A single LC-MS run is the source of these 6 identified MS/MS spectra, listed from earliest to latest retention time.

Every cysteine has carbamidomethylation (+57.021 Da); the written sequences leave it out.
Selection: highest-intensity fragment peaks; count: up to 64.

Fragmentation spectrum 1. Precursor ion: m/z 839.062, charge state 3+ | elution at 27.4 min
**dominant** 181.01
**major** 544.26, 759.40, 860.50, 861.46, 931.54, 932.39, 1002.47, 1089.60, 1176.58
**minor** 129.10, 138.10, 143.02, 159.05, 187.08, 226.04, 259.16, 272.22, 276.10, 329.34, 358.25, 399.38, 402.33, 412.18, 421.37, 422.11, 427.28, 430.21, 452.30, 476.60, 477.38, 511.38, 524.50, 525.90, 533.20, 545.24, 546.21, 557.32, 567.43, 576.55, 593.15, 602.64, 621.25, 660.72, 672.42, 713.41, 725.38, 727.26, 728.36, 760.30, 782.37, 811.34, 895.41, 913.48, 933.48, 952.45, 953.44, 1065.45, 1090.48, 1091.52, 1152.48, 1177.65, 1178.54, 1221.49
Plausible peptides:
- GLGSHDCPQLSSVSSAATSQGGTGPR picked at isotope +1 - 0.99
Precursor neutral mass: 2514.164 Da (M+1 peak)
Fragment annotation: 272.22 is y2 | 329.34 is y3 | 430.21 is y4 | 452.30 is b5 | 533.20 is b10 2+ | 544.26 is y6 | 545.24 is y6 iso1 | 567.43 is b6 | 672.42 is y7 | 713.41 is b14 2+ | 725.38 is y16 2+ | 727.26 is b7 | 759.40 is y8 | 760.30 is y8 iso1 | 782.37 is y24 3+ or y17 2+ | 860.50 is y9 | 861.46 is y9 iso1 | 931.54 is y10 | 932.39 is y10 iso1 | 952.45 is b9 | 953.44 is b9 iso1 | 1002.47 is y11 | 1065.45 is b10 | 1089.60 is y12 | 1090.48 is y12 iso1 | 1091.52 is y22-H2O 2+ | 1152.48 is b11 | 1176.58 is y13 | 1177.65 is y13 iso1 | 1221.49 is b12-H2O

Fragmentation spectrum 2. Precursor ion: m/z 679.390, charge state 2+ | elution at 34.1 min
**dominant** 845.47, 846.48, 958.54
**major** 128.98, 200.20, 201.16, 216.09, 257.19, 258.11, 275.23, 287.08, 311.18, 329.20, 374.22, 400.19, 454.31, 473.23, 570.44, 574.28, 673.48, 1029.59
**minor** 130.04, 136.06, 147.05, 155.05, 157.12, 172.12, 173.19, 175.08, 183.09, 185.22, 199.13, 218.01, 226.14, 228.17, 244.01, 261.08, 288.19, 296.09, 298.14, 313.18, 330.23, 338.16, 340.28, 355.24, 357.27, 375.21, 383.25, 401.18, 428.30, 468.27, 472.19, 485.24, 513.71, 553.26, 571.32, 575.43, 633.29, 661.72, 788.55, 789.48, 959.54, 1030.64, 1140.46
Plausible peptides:
- LSQALGN(+0.98)VTVVQK - 0.98
Precursor neutral mass: 1356.765 Da
Fragment annotation: 147.05 is y1 | 173.19 is a2 | 183.09 is b2-H2O | 201.16 is b2 | 257.19 is y2-H2O | 258.11 is y2-NH3 | 275.23 is y2 | 311.18 is b3-H2O | 329.20 is b3 | 374.22 is y3 | 375.21 is y3 iso1 | 383.25 is b4-NH3 | 400.19 is b4 | 401.18 is b4 iso1 | 473.23 is y4 | 485.24 is a5 | 553.26 is b6-NH3 | 570.44 is b6 or y11-H2O 2+ | 574.28 is y5 | 575.43 is y5 iso1 | 673.48 is y6 | 788.55 is y7 | 845.47 is y8 | 846.48 is y8 iso1 | 958.54 is y9 | 959.54 is y9 iso1 | 1029.59 is y10 | 1030.64 is y10 iso1

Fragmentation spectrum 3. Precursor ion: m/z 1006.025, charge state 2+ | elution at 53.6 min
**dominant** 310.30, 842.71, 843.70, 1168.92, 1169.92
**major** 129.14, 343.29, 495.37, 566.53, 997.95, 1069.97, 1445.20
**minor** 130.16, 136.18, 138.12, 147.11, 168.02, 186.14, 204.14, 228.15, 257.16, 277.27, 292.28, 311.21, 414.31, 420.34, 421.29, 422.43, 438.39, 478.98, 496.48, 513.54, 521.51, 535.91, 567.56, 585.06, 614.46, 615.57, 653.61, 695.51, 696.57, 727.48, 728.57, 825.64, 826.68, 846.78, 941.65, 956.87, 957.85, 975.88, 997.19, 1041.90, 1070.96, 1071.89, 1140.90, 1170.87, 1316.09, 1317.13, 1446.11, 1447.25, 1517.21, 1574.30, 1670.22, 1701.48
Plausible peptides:
- RADAVTLDGGLVFEAGQYK picked at isotope +1 - 0.99
Precursor neutral mass: 2010.035 Da (M+1 peak)
Fragment annotation: 136.18 is imm. Y | 228.15 is b2 | 292.28 is y2-H2O | 310.30 is y2 | 343.29 is b3 | 414.31 is b4 | 420.34 is y3-H2O | 438.39 is y3 | 478.98 is b10 2+ | 495.37 is y4 | 513.54 is b5 | 566.53 is y5 | 567.56 is y5 iso1 | 585.06 is y11 2+ or b12 2+ | 614.46 is b6 | 695.51 is y6 | 727.48 is b7 | 825.64 is b8-NH3 or y7-NH3 | 842.71 is y7 or b8 | 941.65 is y8 | 956.87 is b10 | 957.85 is b10 iso1 | 1069.97 is b11 | 1070.96 is b11 iso1 | 1140.90 is a12 | 1168.92 is y11 or b12 | 1316.09 is b13 | 1445.20 is b14 | 1446.11 is b14 iso1

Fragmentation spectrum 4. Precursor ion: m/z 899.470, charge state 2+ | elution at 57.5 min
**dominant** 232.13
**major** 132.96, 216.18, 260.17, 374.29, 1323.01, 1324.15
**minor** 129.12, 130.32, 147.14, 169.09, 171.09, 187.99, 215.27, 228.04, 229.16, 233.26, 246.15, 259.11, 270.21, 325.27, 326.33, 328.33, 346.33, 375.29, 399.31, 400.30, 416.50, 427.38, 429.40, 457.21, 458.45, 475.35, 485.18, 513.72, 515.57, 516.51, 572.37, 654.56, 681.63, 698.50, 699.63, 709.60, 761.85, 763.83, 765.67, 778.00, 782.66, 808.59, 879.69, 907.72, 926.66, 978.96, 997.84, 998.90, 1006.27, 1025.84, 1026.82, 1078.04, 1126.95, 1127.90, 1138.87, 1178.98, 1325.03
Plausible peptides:
- CVNTPVEGYYVVAVVK picked at isotope +1 - 0.99
Precursor neutral mass: 1796.925 Da (M+1 peak)
Fragment annotation: 129.12 is y1-H2O | 132.96 is a1 | 147.14 is y1 | 232.13 is a2 | 246.15 is y2 | 260.17 is b2 | 328.33 is y3-NH3 | 346.33 is a3 | 374.29 is b3 | 375.29 is b3 iso1 | 399.31 is y4-NH3 | 416.50 is y4 | 457.21 is b4-H2O | 458.45 is b4-NH3 | 475.35 is b4 | 515.57 is y5 | 572.37 is b5 | 654.56 is b6-NH3 | 782.66 is b7-H2O | 997.84 is y9 | 1126.95 is y10 | 1323.01 is y12 | 1324.15 is y12 iso1

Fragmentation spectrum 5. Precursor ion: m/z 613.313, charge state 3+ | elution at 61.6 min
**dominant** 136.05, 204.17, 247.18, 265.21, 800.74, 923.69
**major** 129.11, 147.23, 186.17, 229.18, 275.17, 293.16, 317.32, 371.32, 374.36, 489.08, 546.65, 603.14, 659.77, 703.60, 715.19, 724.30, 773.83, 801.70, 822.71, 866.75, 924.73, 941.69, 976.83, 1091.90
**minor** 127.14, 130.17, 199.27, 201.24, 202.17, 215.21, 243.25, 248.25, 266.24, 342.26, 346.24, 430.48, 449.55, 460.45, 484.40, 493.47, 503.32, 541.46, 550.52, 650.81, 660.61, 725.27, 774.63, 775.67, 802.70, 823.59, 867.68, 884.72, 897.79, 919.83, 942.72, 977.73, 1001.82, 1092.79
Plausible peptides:
- EYVELLDGPPGSEIIGK, carrying a sodium ion in place of a proton (+21.982 Da) at an undetermined site - 0.90
Precursor neutral mass: 1836.917 Da
Fragment annotation: 136.05 is imm. Y | 147.23 is y1 | 204.17 is y2 | 265.21 is a2 | 275.17 is b2-H2O | 293.16 is b2 | 317.32 is y3 | 374.36 is b3-H2O or b6 2+ | 430.48 is y4 | 449.55 is y9 2+ | 503.32 is b4-H2O | 541.46 is y5-H2O | 546.65 is y11 2+ | 603.14 is y12 2+ | 659.77 is y13 2+ | 703.60 is y7 | 724.30 is y14 2+ | 773.83 is y15 2+ | 800.74 is y8 | 801.70 is y8 iso1 | 884.72 is b7 | 897.79 is y9 | 941.69 is b8 | 942.72 is b8 iso1 | 1091.90 is y11 | 1092.79 is y11 iso1

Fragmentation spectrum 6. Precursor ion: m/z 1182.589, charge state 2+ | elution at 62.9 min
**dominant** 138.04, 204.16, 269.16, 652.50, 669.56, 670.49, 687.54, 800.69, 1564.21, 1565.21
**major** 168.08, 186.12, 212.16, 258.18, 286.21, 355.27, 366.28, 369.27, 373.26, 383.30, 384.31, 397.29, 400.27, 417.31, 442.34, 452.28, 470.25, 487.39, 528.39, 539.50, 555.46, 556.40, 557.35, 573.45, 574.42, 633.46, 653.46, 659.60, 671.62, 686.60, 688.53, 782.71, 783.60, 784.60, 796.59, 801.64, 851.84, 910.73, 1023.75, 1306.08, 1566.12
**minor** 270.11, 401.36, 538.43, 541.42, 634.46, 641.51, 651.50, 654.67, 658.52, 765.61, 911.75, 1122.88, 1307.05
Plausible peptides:
- NPGMSSLLPSGAEVLNYSEAAQK picked at isotope +1 - 0.99
Precursor neutral mass: 2363.163 Da (M+1 peak)
Fragment annotation: 212.16 is b2 | 269.16 is b3 | 383.30 is b4-NH3 | 400.27 is b4 | 417.31 is y4 | 470.25 is b5-NH3 | 487.39 is b5 | 528.39 is y5-H2O | 556.40 is b6-H2O | 633.46 is y6 | 659.60 is a7 | 669.56 is b7-H2O | 687.54 is b7 | 688.53 is b7 iso1 | 782.71 is b8-H2O or y15 2+ | 783.60 is b8-NH3 | 784.60 is b8-NH3 iso1 | 796.59 is y7 | 800.69 is b8 | 801.64 is b8 iso1 | 910.73 is y8 | 911.75 is y8 iso1 | 1023.75 is y9 | 1122.88 is y10 | 1564.21 is y15 | 1565.21 is y15 iso1

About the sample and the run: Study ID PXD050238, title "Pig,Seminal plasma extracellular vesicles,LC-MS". The sample comes from Sus scrofa domesticus. The sample: strain: Yorkshire; material: seminal plasma extracellular vesicles; extract: ultracentrifugation-isolated vesicles, urea lysis, FASP trypsin digest. Protease used: trypsin. Instrument: Orbitrap Fusion (fragmentation by HCD). Fragment masses are of low resolution, good to about 0.5 m/z.